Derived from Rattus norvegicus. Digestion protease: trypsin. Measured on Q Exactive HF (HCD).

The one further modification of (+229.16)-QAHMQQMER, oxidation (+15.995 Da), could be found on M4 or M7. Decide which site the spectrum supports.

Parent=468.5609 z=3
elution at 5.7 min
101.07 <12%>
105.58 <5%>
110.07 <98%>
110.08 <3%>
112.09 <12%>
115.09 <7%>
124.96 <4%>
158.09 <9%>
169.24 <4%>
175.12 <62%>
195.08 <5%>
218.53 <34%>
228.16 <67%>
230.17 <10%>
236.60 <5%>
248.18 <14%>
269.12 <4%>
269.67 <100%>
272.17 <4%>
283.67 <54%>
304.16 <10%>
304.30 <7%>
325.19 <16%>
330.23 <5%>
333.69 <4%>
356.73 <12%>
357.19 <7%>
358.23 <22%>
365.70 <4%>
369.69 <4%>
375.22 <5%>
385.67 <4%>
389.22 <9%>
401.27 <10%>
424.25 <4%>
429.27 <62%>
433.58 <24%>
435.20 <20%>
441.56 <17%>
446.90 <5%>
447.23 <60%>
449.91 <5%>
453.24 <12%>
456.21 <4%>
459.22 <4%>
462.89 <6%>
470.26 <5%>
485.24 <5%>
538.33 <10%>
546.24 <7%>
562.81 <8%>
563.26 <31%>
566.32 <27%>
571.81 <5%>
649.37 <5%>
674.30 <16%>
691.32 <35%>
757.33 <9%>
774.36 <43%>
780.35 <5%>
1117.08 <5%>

The modification is on M4: (+229.16)-QAHM(+15.99)QQMER. The evidence from y3 at 435.20, y4 at 563.26 and y5 at 691.32 fits M4 and not M7.

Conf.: 90%
Labelled peaks: {"y1": 175.12, "y2": 304.16, "y3": 435.20, "y4": 563.26, "y5": 691.32, "b1": 358.23, "b2": 429.27, "b3": 566.32, "b3(2+)": 283.67, "b4(2+)": 357.19, "b6(2+)": 485.24, "y1-17": 158.09, "y4-17": 546.24, "y5-17": 674.30, "y6-64": 774.36, "a1": 330.23, "a2": 401.27, "a3": 538.33, "parent-64(3+)": 447.23, "parent-17(3+)": 462.89, "imm Q": 101.07, "imm H": 110.07, "imm R-17": 112.09, "whole tag": 230.17}